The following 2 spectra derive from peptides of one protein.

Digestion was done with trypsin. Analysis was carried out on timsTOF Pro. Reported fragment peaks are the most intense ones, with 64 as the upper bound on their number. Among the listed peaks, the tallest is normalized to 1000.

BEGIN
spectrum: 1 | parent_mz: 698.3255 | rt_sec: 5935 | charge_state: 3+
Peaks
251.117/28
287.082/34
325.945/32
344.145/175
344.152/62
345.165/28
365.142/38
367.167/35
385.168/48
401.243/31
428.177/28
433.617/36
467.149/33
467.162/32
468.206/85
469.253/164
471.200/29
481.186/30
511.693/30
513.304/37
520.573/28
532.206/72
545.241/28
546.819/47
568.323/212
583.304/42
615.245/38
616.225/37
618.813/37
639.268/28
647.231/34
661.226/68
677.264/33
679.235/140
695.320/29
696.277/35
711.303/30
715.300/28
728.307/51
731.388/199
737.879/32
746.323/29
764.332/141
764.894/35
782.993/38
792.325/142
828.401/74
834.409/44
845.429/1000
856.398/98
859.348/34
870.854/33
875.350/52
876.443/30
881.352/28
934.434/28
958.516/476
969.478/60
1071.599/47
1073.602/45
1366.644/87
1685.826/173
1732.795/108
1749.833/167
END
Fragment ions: b3 (344.145), internal TAM[Oxidation]M[Oxidation] (467.162), y3 (469.253), internal PDTAM[Oxidation] (532.206), y4 (568.323), b6-H2O (639.268), b7 (728.307), y5 (731.388), y6-NH3 (828.401), y6 (845.429), b8 (875.350), y7 (958.516), y8 (1071.599), y14-CH4SO (1685.826), y14-NH3 (1732.795), y14 (1749.833)
Proposed sequence: DLDPDTAM[Oxidation]M[Oxidation]LINYVFFR
Conf.: 0.99

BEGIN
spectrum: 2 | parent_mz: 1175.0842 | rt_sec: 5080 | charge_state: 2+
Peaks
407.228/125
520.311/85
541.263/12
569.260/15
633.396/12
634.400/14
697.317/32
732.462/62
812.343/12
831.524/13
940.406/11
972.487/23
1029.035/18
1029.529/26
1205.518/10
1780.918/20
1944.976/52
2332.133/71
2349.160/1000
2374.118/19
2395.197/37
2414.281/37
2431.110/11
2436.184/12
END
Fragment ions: y3 (407.228), y4 (520.311), a4 (541.263), b4 (569.260), y5 (633.396), b5 (697.317), y6 (732.462), b6 (812.343), y7 (831.524), b7 (940.406), y16^2+ (972.487), y17^2+ (1029.035), y17^2+ 13C (1029.529), y15 (1780.918), precursor (2349.160)
Proposed sequence: YELYQDQDNFTTVVILPYK
Conf.: 0.99

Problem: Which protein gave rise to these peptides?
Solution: Alpha-1-antiproteinase-like protein (antiprot1, A0A8C7PFG9, Oncorhynchus mykiss).

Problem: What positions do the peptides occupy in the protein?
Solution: DLDPDTAMMLINYVFFR (219-235), YELYQDQDNFTTVVILPYK (271-289).

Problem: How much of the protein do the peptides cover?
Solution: 36/438 residues (8%).